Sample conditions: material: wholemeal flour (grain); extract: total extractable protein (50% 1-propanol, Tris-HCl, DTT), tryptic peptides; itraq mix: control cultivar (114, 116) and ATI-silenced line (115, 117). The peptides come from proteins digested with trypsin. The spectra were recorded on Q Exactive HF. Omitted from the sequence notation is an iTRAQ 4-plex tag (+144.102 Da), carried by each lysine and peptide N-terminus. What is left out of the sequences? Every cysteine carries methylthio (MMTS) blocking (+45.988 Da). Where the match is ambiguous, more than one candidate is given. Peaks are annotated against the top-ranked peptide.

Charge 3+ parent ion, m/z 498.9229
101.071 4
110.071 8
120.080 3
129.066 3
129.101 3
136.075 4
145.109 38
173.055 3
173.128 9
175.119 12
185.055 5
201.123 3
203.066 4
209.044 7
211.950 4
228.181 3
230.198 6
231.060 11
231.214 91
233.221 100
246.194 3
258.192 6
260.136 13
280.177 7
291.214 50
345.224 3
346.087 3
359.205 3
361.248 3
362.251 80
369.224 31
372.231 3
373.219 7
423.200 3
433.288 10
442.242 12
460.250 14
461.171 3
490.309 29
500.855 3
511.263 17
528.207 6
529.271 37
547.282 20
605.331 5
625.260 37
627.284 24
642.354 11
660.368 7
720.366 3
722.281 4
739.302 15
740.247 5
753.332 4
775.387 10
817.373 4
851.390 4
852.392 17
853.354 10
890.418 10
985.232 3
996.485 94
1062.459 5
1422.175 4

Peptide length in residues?
12 amino acid residues.

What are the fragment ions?
291.214 = y1, 362.251 = y2, 433.288 = y3, 490.309 = y4, 605.331 = y5, 720.366 = y6, 260.136 = b1, 373.219 = b2, 460.250 = b3, 547.282 = b4, 660.368 = b5, 775.387 = b6, 890.418 = b7, 1062.459 = b9, 817.373 = y7-H2O, 442.242 = b3-H2O, 529.271 = b4-H2O, 642.354 = b5-H2O, 345.224 = a2, 346.087 = int DDD, 145.109 = intact tag

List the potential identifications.
DLSSLDDDGAAK
Confidence: confident, 99%

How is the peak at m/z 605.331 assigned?
The ion y5 accounts for m/z 605.331: the last 5 residues (DGAAK), charge 1+.